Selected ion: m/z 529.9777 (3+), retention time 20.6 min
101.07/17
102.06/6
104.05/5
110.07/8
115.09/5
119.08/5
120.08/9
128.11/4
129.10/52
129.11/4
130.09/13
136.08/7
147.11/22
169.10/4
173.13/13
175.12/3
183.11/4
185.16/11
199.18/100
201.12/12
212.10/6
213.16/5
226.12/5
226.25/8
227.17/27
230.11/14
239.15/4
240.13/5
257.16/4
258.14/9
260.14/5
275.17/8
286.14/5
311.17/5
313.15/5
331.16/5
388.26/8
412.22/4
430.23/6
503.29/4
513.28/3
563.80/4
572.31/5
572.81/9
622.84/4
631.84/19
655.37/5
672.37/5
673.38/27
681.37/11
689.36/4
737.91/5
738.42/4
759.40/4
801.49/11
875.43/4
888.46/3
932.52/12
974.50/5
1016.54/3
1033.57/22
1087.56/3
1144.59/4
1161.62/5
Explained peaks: 101.07 -> immonium Q; 104.05 -> immonium M; 129.10 -> y1-H2O; 130.09 -> y1-NH3; 147.11 -> y1; 173.13 -> VT-CO internal; 183.11 -> VT-H2O internal; 185.16 -> IV-CO internal; 199.18 -> a2; 201.12 -> VT internal; 212.10 -> TQ-H2O internal; 213.16 -> IV internal; 227.17 -> b2; 230.11 -> TQ internal; 257.16 -> y2-H2O; 258.14 -> y2-NH3; 260.14 -> MK internal; 275.17 -> y2; 286.14 -> GLD internal; 313.15 -> TQT-H2O internal; 331.16 -> TQT internal; 388.26 -> y3; 430.23 -> VTQT internal; 503.29 -> y4; 572.31 -> y10-H2O²⁺; 572.81 -> y10-NH3²⁺; 622.84 -> y11-H2O²⁺; 631.84 -> y11²⁺; 655.37 -> y6-H2O; 672.37 -> y12-H2O²⁺; 673.38 -> y6; 681.37 -> y12²⁺; 737.91 -> y13²⁺; 801.49 -> y7; 932.52 -> y8; 1016.54 -> y9-NH3; 1033.57 -> y9; 1144.59 -> y10-NH3; 1161.62 -> y10
Candidates, best first:
  LIVTQTMKGLDIQK | 99%
Formula: C70H126N18O21S | Monoisotopic mass: 1586.9066 Da | Error: +3.0 ppm | Explained intensity: 81% | Backbone bonds with an ion: 12 of 13 | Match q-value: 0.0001 | Organism: Bos taurus | Measured neutral mass: 1586.911 Da | Order not fixed by the main ion series: G9-L10

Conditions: The sample was digested using trypsin. The spectra were recorded on Orbitrap Exploris 480.